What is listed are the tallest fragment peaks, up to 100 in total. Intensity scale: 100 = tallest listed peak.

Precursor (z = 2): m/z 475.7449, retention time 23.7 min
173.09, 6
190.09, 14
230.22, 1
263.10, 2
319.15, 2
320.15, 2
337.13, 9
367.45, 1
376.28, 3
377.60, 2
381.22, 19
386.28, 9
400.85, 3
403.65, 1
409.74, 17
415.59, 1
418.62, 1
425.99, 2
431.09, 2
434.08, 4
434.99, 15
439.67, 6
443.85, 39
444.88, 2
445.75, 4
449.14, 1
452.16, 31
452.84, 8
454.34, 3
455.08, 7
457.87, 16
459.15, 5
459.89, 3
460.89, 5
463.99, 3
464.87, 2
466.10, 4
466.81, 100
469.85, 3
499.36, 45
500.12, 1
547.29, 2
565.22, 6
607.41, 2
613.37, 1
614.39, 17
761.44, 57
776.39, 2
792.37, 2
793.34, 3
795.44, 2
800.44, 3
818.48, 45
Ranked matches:
#1 [TMT6plex]-GVIDM[Oxidation]GN (very high)
Theoretical neutral mass: 949.4742 Da; Precursor mass error: +1.1 ppm; Share of listed intensity explained: 64%; Cleavages seen: 5 of 6; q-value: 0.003; Protein: Spectrin alpha chain, non-erythrocytic 1 (SPTAN1, Q13813); Location: 1608-1614; Species: Homo sapiens; Precursor neutral mass: 949.475 Da; Order not fixed by the main ion series: G1-V2
Fragment matches:
m/z 466.81: precursor-H2O 2+
m/z 761.44: b5
m/z 499.36: b3
m/z 818.48: b6
m/z 452.16: y4
m/z 614.39: b4
m/z 190.09: y2
m/z 337.13: y3
m/z 386.28: b2
m/z 565.22: y5
m/z 173.09: y2-NH3
m/z 434.08: y4-H2O
m/z 800.44: b6-H2O
m/z 547.29: y5-H2O

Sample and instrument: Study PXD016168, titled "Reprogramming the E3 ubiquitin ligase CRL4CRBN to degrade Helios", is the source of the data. Organism(s): Homo sapiens. Sample details: run type: fraction series; strain: Jurkat; material: cells; health: T-cell acute lymphoblastic leukemia cell line; time: 4 hours; tmt channels: vehicle (DMSO) x3, ALV1 1 µM, ALV2 1 µM; fraction: 9. Protease used: trypsin. Setup: Orbitrap Fusion Lumos, CID. Fragment tolerance: 0.5 m/z.